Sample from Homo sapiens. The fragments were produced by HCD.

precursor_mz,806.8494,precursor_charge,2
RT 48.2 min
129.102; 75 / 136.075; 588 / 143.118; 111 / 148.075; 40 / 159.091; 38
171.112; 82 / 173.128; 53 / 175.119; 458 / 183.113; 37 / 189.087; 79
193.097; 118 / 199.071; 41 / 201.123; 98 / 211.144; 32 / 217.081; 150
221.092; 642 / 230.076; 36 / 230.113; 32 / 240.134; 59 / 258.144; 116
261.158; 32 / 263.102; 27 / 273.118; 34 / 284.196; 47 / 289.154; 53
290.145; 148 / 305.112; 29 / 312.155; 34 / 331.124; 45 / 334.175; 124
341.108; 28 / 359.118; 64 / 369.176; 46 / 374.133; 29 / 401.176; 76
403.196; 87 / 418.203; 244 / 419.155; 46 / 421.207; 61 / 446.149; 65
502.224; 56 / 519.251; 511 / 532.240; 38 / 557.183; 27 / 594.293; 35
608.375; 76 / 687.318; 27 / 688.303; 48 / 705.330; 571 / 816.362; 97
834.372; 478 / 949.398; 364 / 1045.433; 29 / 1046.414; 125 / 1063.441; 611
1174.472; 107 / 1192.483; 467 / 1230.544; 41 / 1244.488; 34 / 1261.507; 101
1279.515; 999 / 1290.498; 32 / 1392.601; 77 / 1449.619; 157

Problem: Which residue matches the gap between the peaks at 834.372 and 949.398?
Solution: For a gap of 115.026, the match is aspartate (D), with residue mass 115.027.

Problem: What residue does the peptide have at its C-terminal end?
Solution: Arginine, written R.

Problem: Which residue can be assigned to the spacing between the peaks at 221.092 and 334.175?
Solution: gap=113.083; residue=leucine or isoleucine (L/I); residue mass=113.084

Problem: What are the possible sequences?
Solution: YGLSENDEWTQDR (almost certain, 99%)

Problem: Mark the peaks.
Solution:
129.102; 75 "unknown" / 136.075; 588 "Y immonium" / 143.118; 111 "internal-GL-CO" / 148.075; 40 "unknown" / 159.091; 38 "W immonium"
171.112; 82 "internal-GL" / 173.128; 53 "internal-LS-CO" / 175.119; 458 "y1" / 183.113; 37 "internal-LS-H2O" / 189.087; 79 "internal-SE-CO"
193.097; 118 "a2" / 199.071; 41 "internal-SE-H2O" / 201.123; 98 "internal-LS" / 211.144; 32 "unknown" / 217.081; 150 "internal-SE"
221.092; 642 "b2" / 230.076; 36 "internal-ND" / 230.113; 32 "internal-TQ" / 240.134; 59 "internal-GLS-H2O" / 258.144; 116 "internal-GLS"
261.158; 32 "unknown" / 263.102; 27 "unknown" / 273.118; 34 "y2-NH3" / 284.196; 47 "unknown" / 289.154; 53 "unknown"
290.145; 148 "y2" / 305.112; 29 "unknown" / 312.155; 34 "unknown" / 331.124; 45 "internal-SEN" / 334.175; 124 "b3"
341.108; 28 "internal-END-H2O" / 359.118; 64 "internal-END" / 369.176; 46 "unknown" / 374.133; 29 "unknown" / 401.176; 76 "y3-NH3"
403.196; 87 "b4-H2O" / 418.203; 244 "y3" / 419.155; 46 "unknown" / 421.207; 61 "b4" / 446.149; 65 "internal-SEND"
502.224; 56 "y4-NH3" / 519.251; 511 "y4" / 532.240; 38 "b5-H2O" / 557.183; 27 "unknown" / 594.293; 35 "unknown"
608.375; 76 "unknown" / 687.318; 27 "y5-H2O" / 688.303; 48 "y5-NH3" / 705.330; 571 "y5" / 816.362; 97 "y6-H2O"
834.372; 478 "y6" / 949.398; 364 "y7" / 1045.433; 29 "y8-H2O" / 1046.414; 125 "y8-NH3" / 1063.441; 611 "y8"
1174.472; 107 "y9-H2O" / 1192.483; 467 "y9" / 1230.544; 41 "unknown" / 1244.488; 34 "unknown" / 1261.507; 101 "y10-H2O"
1279.515; 999 "y10" / 1290.498; 32 "unknown" / 1392.601; 77 "y11" / 1449.619; 157 "y12"

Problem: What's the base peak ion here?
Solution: The peak at m/z 1279.515 is assigned to y10, which represents the last 10 residues (SENDEWTQDR), charge 1+.

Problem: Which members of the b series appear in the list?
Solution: b2, b3 and b4.

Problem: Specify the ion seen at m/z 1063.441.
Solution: It is y8 at m/z 1063.441: the last 8 residues (NDEWTQDR), charge 1+.